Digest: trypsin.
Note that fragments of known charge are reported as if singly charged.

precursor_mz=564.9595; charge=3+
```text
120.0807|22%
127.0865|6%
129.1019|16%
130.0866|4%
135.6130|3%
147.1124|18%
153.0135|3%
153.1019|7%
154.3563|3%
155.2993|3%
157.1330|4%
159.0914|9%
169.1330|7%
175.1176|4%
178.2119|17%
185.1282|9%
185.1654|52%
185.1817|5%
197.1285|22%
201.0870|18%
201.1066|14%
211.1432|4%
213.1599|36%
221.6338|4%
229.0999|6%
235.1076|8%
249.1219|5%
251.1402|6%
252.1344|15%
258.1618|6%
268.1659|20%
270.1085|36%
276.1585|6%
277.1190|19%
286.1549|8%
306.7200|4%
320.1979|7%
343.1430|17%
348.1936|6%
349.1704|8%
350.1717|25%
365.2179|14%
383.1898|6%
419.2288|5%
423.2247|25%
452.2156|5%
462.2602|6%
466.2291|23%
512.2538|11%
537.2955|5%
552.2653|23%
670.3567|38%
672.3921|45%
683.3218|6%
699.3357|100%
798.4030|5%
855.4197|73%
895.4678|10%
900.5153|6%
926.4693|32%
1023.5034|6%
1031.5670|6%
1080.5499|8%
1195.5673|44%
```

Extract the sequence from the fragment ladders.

The precursor ion at m/z 564.9595 carries charge 3+, so its neutral mass is 1691.857 Da.

Beginning at water plus a proton (19.018), read the y ions from the C-terminus:
y1 147.1124: +128.0946 = K
y2 276.1585: +129.0461 = E
y3 423.2247: +147.0662 = F
y4 552.2653: +129.0406 = E
y5 699.3357: +147.0704 = F
y6 798.4030: +99.0673 = V
y7 855.4197: +57.0167 = G
y8 926.4693: +71.0496 = A
y9 1023.5034: +97.0341 = P
y11 1195.5673: +172.0639 = a gap, perhaps D + G
Mass difference, last y ion to MH+: 497.30 = a stretch of undetermined residues

The b series is read from the N-terminus and starts from a proton (1.007):
b2 213.1599: +212.1526 = a gap, perhaps L/I + V
b 670.3567: +457.1968 = a stretch of undetermined residues
b 895.4678: +225.1111 = a gap, perhaps P + Q

From b 213.1599, y 1195.5673 and the neutral mass: 285.14 = a gap, perhaps E + R, or V + W

The steps fix [gap 212.1526][gap 285.14][gap 172.0639]PAGVFEFEK, where a mass stands for residues that they leave open.

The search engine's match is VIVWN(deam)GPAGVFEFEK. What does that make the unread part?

- VI: calculated 212.152, observed 212.1526
- VW: calculated 285.148, observed 285.14
- N(deam)G: calculated 172.048, observed 172.0639
The whole peptide comes to 1691.856 Da, against 1691.857 measured.

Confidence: 98%
Explained peaks: 699.3357: y5, 855.4197: y7, 185.1654: a2, 1195.5673: y11, 670.3567: b6, 270.1085: internal N(deam)GP, 213.1599: b2, 926.4693: y8, 423.2247: y3, 350.1717: y5^2, 552.2653: y4, 120.0807: F immonium, 277.1190: internal FE, 147.1124: y1, 129.1019: y1-H2O, 512.2538: y9^2, 895.4678: b9, 159.0914: W immonium, 286.1549: internal VW, 1080.5499: y10, 1023.5034: y9, 258.1618: internal VW-CO, 276.1585: y2, 249.1219: internal FE-CO, 798.4030: y6, 130.0866: y1-NH3